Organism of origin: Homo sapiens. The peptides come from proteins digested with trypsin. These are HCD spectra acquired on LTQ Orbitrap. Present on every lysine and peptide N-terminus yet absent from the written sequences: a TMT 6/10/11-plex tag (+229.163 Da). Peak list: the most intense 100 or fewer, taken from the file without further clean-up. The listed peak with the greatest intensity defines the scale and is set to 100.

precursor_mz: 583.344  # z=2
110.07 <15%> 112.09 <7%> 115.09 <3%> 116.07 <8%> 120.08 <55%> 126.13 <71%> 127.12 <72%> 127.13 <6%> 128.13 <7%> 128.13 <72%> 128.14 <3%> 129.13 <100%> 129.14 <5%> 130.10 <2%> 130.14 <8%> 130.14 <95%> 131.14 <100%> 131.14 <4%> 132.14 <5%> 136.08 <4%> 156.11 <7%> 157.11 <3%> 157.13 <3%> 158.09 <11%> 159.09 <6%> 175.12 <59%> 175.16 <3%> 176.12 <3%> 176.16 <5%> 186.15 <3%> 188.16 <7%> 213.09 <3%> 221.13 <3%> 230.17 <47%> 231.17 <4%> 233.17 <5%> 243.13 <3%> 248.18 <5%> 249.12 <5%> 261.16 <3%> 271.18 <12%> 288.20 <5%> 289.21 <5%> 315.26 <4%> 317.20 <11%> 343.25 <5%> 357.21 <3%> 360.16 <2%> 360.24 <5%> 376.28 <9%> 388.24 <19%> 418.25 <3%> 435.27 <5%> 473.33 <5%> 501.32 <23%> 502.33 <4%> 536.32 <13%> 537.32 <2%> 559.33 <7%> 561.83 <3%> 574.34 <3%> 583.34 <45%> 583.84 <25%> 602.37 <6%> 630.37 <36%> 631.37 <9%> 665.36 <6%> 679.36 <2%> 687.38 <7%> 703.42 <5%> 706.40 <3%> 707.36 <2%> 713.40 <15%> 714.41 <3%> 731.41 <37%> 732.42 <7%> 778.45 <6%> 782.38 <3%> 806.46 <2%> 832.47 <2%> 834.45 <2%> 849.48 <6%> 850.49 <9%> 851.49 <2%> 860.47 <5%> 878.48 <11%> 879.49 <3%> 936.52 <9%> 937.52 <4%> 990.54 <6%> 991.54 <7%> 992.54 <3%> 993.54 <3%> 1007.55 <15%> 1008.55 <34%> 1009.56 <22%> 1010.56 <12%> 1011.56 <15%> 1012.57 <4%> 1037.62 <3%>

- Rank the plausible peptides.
  SALETFLR
Probability correct: 99%

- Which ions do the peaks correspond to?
  112.09 = imm. R-NH3; 120.08 = imm. F; 126.13 = reporter; 127.12 = reporter; 127.13 = reporter; 128.13 = reporter; 128.13 = reporter; 128.14 = reporter; 129.13 = reporter; 129.14 = reporter; 130.14 = reporter; 130.14 = reporter; 131.14 = reporter; 131.14 = reporter; 132.14 = reporter isotope; 157.11 = y1-H2O; 158.09 = y1-NH3; 175.12 = y1; 176.12 = y1 isotope; 221.13 = int TF-CO; 230.17 = tag ion; 231.17 = tag ion isotope; 233.17 = int FL-CO; 243.13 = int LE; 249.12 = int TF; 261.16 = int FL; 271.18 = y2-NH3; 288.20 = y2; 317.20 = b1; 360.24 = a2; 388.24 = b2; 418.25 = y3-NH3; 435.27 = y3; 473.33 = a3; 501.32 = b3; 502.33 = b3 isotope; 536.32 = y4; 537.32 = y4 isotope; 574.34 = prec-H2O++; 583.34 = prec++; 583.84 = prec++ isotope; 602.37 = a4; 630.37 = b4; 631.37 = b4 isotope; 665.36 = y5; 703.42 = a5; 713.40 = b5-H2O; 714.41 = b5-H2O isotope; 731.41 = b5; 732.42 = b5 isotope; 778.45 = y6; 849.48 = y7; 850.49 = a6; 851.49 = a6 isotope; 860.47 = b6-H2O; 878.48 = b6; 879.49 = b6 isotope

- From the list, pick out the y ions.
  y1, y2, y3, y4, y5, y6 and y7.

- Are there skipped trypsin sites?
  None present.